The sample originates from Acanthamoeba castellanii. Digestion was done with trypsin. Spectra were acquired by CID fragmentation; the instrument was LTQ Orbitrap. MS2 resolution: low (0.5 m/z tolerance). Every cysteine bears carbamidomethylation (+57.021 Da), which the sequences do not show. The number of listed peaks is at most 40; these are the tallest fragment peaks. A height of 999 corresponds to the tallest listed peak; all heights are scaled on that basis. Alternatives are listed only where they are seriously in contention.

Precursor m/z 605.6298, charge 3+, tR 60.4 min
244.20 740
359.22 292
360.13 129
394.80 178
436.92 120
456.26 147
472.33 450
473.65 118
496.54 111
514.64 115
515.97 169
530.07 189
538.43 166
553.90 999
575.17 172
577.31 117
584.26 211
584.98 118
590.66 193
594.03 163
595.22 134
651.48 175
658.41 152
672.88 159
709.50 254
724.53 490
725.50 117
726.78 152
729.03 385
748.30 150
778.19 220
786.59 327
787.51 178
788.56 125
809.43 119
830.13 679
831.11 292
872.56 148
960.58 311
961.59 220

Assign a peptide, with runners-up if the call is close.
* GVPNPFPDFGWEIDPK - confident, 99%

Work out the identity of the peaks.
553.90 [y9 2+] | 244.20 [y2] | 830.13 [y14 2+] | 724.53 [y12 2+] | 472.33 [y4] | 729.03 [b13 2+] | 786.59 [b14 2+] | 359.22 [y3] | 709.50 [b7] | 514.64 [b10 2+] | 496.54 [y8 2+]